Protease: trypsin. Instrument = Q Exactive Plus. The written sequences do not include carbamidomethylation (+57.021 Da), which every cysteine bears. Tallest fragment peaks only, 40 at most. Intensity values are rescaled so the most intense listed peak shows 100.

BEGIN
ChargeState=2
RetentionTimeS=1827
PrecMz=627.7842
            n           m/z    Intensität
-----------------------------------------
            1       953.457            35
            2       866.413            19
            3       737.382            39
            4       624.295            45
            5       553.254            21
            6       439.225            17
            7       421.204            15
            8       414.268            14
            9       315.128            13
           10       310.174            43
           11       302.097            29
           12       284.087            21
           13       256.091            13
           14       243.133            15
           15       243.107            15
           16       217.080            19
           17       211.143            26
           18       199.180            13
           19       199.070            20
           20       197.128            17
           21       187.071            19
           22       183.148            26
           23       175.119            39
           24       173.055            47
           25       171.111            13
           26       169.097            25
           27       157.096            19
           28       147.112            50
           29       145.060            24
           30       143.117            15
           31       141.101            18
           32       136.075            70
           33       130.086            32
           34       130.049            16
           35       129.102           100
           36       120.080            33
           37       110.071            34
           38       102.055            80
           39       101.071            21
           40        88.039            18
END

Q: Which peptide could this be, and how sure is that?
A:
1. DGESELANEYK - 0.90

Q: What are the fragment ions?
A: a1 at 88.039, imm(E) at 102.055, y1-H2O at 129.102, y1-NH3 at 130.086, imm(Y) at 136.075, a2 at 145.060, y1 at 147.112, b2 at 173.055, int. GE at 187.071, int. ES-H2O at 199.070, int. ES at 217.080, int. EL at 243.133, b3-H2O at 284.087, b3 at 302.097, y2 at 310.174, int. ANE at 315.128, y3-H2O at 421.204, y4 at 553.254, y5 at 624.295, y6 at 737.382, y7 at 866.413, y8 at 953.457

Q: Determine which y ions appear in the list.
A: y1, y2, y4, y5, y6, y7 and y8.